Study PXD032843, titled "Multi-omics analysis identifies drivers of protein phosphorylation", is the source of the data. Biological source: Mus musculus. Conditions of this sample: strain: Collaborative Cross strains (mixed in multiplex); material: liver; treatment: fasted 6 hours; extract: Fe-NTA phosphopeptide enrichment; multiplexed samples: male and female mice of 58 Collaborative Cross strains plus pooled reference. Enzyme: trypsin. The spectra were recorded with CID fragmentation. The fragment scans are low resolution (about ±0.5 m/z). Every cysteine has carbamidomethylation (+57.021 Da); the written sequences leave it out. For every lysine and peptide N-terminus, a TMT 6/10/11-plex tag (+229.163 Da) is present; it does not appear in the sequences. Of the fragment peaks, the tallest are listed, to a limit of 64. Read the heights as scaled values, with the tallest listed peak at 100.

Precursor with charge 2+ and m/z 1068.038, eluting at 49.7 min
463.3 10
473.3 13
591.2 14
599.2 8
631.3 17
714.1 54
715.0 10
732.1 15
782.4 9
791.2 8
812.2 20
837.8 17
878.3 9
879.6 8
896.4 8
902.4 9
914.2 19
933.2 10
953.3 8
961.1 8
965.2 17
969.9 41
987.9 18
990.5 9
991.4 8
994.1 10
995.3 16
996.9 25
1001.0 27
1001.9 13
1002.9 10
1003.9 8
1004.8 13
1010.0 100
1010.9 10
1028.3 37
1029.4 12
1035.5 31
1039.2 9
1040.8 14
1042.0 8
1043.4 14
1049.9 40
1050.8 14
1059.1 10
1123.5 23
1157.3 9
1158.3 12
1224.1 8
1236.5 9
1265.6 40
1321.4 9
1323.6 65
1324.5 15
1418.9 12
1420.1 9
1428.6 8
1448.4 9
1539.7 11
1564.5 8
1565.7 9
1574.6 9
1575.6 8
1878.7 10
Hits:
- AQS[Phospho]TDSLGTSSSLQSK: fair
- AQSTDS[Phospho]LGTSSSLQSK: speculative
- AQST[Phospho]DSLGTSSSLQSK: speculative
From protein: Rab GTPase-binding effector protein 1 (Rabep1, O35551)
Residues: 405-420
Species: Mus musculus
Assignments, assuming the first:
463.3 10 y2
473.3 13 ?
591.2 14 y3
599.2 8 b4-H3PO4
631.3 17 ?
714.1 54 b5-H3PO4
715.0 10 b5-H3PO4 isotope
732.1 15 ?
782.4 9 ?
791.2 8 y5
812.2 20 b5
837.8 17 ?
878.3 9 y6
879.6 8 ?
896.4 8 ?
902.4 9 ?
914.2 19 ?
933.2 10 ?
953.3 8 ?
961.1 8 ?
965.2 17 ?
969.9 41 ?
987.9 18 ?
990.5 9 ?
991.4 8 ?
994.1 10 ?
995.3 16 b7-NH3
996.9 25 ?
1001.0 27 ?
1001.9 13 ?
1002.9 10 ?
1003.9 8 ?
1004.8 13 ?
1010.0 100 ?
1010.9 10 ?
1028.3 37 ?
1029.4 12 ?
1035.5 31 ?
1039.2 9 ?
1040.8 14 ?
1042.0 8 ?
1043.4 14 ?
1049.9 40 ?
1050.8 14 ?
1059.1 10 prec-H2O^2+
1123.5 23 y9
1157.3 9 ?
1158.3 12 ?
1224.1 8 ?
1236.5 9 y10
1265.6 40 ?
1321.4 9 ?
1323.6 65 y11
1324.5 15 y11 isotope
1418.9 12 ?
1420.1 9 ?
1428.6 8 ?
1448.4 9 ?
1539.7 11 y13
1564.5 8 ?
1565.7 9 ?
1574.6 9 b14-H3PO4
1575.6 8 b14-H3PO4 isotope
1878.7 10 ?